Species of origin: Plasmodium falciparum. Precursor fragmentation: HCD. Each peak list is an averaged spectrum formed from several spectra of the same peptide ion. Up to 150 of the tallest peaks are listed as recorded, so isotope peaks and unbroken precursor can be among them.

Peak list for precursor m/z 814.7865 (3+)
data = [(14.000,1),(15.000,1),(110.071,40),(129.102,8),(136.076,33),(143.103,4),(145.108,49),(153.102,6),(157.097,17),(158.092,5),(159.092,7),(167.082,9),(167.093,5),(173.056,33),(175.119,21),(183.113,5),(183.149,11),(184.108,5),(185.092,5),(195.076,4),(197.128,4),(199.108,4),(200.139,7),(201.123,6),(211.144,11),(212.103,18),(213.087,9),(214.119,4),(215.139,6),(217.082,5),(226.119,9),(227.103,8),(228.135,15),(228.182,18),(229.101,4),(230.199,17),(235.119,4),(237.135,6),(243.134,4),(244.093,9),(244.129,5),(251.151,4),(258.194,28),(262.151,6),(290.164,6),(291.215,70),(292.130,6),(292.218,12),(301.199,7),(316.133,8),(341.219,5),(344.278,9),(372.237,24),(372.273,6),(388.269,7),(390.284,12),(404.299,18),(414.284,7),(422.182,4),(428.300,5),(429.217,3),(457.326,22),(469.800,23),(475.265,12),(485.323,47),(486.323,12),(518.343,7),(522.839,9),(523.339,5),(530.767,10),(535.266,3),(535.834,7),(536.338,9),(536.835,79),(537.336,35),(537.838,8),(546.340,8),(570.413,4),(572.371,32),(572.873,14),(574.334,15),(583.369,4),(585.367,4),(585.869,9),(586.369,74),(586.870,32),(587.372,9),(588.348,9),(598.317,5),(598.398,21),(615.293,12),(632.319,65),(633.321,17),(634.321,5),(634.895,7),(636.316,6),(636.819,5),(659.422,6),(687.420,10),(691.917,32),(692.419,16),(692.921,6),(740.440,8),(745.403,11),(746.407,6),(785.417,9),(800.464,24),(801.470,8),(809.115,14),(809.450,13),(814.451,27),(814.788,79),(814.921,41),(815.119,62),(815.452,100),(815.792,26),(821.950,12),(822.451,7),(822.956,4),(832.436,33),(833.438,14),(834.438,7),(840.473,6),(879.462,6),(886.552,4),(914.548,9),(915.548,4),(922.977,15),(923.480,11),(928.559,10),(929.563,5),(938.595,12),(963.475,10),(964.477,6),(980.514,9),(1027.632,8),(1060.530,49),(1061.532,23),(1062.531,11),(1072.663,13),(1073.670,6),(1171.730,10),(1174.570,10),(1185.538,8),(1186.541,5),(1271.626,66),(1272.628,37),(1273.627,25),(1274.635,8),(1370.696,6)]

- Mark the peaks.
  145.108 (whole tag), 158.092 (y1-NH3), 175.119 (y1), 183.113 (internal LS-H2O), 183.149 (internal LP-CO), 184.108 (internal PN-CO), 197.128 (internal VP), 200.139 (internal NL-CO), 201.123 (internal LS), 211.144 (internal LP), 212.103 (internal PN), 228.135 (internal NL), 229.101 (internal PM), 230.199 (a1), 258.194 (b1), 262.151 (y2), 316.133 (internal PMS), 341.219 (internal NLL), 344.278 (internal K[+144.1021]V-CO), 372.237 (b2), 372.273 (internal K[+144.1021]V), 422.182 (y3), 429.217 (internal PMSL), 457.326 (a3), 475.265 (internal SDK[+144.1021]), 485.323 (b3), 486.323 (b3 isotope), 530.767 (y9++), 535.266 (y4), 536.835 (b7++), 537.336 (b7++ isotope), 537.838 (b7++ 2nd isotope), 574.334 (internal SDK[+144.1021]V), 583.369 (internal K[+144.1021]VPN), 586.369 (b8++), 586.870 (b8++ isotope), 587.372 (b8++ 2nd isotope), 588.348 (internal LSDK[+144.1021]), 615.293 (y5-NH3), 632.319 (y5), 633.321 (y5 isotope), 634.321 (y5 2nd isotope), 634.895 (b9++), 636.316 (y11++), 636.819 (y11++ isotope), 691.917 (b10++), 692.419 (b10++ isotope), 692.921 (b10++ 2nd isotope), 740.440 (b11++), 745.403 (y6), 746.407 (y6 isotope), 800.464 (b6), 801.470 (b6 isotope), 809.115 (precursor-NH3+++), 809.450 (precursor-NH3+++ isotope), 814.788 (precursor+++), 815.119 (precursor+++ isotope), 815.452 (precursor+++ 2nd isotope), 815.792 (precursor+++ 3rd isotope), 821.950 (y13++), 822.451 (y13++ isotope), 822.956 (y13++ 2nd isotope), 832.436 (y7), 833.438 (y7 isotope), 834.438 (y7 2nd isotope), 840.473 (b13-H2O++), 879.462 (y14++), 922.977 (y15++), 923.480 (y15++ isotope), 963.475 (y8), 964.477 (y8 isotope), 1060.530 (y9), 1061.532 (y9 isotope), 1062.531 (y9 2nd isotope), 1072.663 (b7), 1073.670 (b7 isotope), 1171.730 (b8), 1174.570 (y10), 1271.626 (y11), 1272.628 (y11 isotope), 1273.627 (y11 2nd isotope), 1274.635 (y11 3rd isotope), 1370.696 (y12)

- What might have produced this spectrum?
  [+144.1021]-LNLLSDK[+144.1021]VPNPMSLPLC[+57.0215]SR
Certainty: 99%

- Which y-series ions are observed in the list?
  y1, y2, y3, y4, y5, y6, y7, y8, y9, y10, y11, y12, y13, y14 and y15.

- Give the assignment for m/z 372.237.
  At m/z 372.237 the ion is b2, which denotes the first 2 residues (LN), charge 1+.

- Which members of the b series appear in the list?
  b1, b2, b3, b6, b7, b8, b9, b10 and b11.